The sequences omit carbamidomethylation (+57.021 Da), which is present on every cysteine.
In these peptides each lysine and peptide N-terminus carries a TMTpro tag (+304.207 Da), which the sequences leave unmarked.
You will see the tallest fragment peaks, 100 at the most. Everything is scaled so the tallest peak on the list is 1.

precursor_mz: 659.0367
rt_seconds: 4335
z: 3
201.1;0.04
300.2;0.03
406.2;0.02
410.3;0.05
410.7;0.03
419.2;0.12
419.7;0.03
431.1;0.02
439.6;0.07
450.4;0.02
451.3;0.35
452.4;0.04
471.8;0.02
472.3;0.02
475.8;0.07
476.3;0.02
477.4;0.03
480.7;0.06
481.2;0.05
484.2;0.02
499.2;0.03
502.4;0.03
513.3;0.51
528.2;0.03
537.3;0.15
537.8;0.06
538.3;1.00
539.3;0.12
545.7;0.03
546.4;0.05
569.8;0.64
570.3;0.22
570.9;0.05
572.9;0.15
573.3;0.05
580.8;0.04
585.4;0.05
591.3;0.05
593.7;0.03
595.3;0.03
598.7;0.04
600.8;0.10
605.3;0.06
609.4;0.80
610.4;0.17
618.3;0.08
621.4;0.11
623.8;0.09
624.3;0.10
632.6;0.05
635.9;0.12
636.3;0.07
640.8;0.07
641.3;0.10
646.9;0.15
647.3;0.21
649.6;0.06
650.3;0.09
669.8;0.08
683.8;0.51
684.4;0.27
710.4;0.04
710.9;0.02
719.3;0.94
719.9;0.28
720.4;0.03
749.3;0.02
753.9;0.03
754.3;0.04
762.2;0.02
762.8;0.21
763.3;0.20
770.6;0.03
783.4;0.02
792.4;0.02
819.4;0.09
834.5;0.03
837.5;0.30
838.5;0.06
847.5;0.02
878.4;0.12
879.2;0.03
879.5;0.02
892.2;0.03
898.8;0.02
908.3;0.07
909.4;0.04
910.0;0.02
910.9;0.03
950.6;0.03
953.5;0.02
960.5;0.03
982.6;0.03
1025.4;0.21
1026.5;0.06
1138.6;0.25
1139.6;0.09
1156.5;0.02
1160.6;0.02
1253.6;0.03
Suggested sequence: TAGTQDFIDLASK (prob. 99%)
Modifications: only the fixed ones
Molecular formula: C75[13C]14H145N17[15N]4O28
Explained intensity: 60%
Cleavages seen: 9 of 12
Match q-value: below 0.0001
Organism: Streptomyces formicae
Observed mass: 1974.088 Da
Order not fixed by the main ion series: G3-D6
Fragment ions: 538.3 y2, 719.3 b11(2+), 609.4 y3, 569.8 b8(2+), 513.3 b7(2+), 683.8 b10(2+), 451.3 y1, 837.5 y5, 1138.6 b8, 1025.4 b7, 762.8 b12(2+), 610.4 y3 isotope, 878.4 b6, 419.2 y5(2+), 539.3 y2 isotope, 1139.6 b8 isotope, 819.4 y5-H2O, 475.8 y6(2+), 838.5 y5 isotope, 1026.5 b7 isotope, 591.3 y3-H2O, 452.4 y1 isotope, 477.4 b2, 950.6 y6, 1253.6 b9, 406.2 b1

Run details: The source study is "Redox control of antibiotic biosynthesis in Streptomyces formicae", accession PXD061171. Sample species: Streptomyces formicae. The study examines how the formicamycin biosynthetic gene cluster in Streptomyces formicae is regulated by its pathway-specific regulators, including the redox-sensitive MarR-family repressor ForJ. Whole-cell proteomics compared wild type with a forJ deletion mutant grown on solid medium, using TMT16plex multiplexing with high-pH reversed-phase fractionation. The sample: material: whole-cell biomass; medium: SFM agar; time: 5 days growth. Enzyme used for proteolysis: trypsin. Fragment spectra were generated by CID and measured on Orbitrap Eclipse. Fragments were measured at unit resolution, so match them within 0.5 m/z.